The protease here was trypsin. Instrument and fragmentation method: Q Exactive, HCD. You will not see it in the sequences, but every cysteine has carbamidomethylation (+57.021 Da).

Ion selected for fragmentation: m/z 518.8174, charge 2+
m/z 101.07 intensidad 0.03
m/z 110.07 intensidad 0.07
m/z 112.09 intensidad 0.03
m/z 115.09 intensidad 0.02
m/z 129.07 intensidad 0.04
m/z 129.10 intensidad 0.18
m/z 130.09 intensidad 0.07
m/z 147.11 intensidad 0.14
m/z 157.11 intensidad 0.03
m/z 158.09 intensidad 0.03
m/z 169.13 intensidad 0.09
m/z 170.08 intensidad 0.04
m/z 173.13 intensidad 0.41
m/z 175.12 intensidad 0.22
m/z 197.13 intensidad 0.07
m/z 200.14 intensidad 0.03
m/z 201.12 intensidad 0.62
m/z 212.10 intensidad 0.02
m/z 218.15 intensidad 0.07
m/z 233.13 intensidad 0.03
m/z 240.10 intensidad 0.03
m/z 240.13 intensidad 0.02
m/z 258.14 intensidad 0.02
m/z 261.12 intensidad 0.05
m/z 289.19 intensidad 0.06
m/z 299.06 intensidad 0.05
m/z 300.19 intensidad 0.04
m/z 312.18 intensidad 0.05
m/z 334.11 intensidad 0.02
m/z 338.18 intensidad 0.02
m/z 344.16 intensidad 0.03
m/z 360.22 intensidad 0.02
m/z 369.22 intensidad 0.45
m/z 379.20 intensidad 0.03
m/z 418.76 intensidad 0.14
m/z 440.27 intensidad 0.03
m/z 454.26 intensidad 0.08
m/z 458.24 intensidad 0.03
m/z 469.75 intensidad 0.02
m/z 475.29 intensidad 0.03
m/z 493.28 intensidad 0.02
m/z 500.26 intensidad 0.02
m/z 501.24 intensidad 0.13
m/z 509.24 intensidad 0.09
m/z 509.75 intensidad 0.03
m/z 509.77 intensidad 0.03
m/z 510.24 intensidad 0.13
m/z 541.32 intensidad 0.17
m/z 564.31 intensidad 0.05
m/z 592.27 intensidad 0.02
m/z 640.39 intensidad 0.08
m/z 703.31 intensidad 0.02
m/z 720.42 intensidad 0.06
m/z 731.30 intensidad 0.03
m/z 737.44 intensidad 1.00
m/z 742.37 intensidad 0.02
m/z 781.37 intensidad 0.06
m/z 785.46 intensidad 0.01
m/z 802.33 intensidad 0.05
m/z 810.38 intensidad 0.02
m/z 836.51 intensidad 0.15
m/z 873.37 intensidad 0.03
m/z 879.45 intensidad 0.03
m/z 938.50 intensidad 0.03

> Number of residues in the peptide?
Residues: 9.

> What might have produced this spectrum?
TVVPVTKHR
Probability correct: 99%
Could also be: nothing close

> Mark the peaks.
| m/z | ion |
|---|---|
| 175.12 | y1 |
| 312.18 | y2 |
| 440.27 | y3 |
| 541.32 | y4 |
| 640.39 | y5 |
| 737.44 | y6 |
| 369.22 | y6^2 |
| 836.51 | y7 |
| 418.76 | y7^2 |
| 201.12 | b2 |
| 300.19 | b3 |
| 157.11 | y1-H2O |
| 158.09 | y1-NH3 |
| 720.42 | y6-NH3 |
| 360.22 | y6-H2O^2 |
| 173.13 | a2 |
| 169.13 | int. VP-CO |
| 197.13 | int. VP |
| 110.07 | immonium H |
| 112.09 | immonium R-NH3 |

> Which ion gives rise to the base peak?
m/z 737.44 corresponds to y6, i.e. the last 6 residues (PVTKHR), charge 1+.

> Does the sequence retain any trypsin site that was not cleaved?
1 altogether: after K7.

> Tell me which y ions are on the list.
y1, y2, y3, y4, y5, y6 and y7.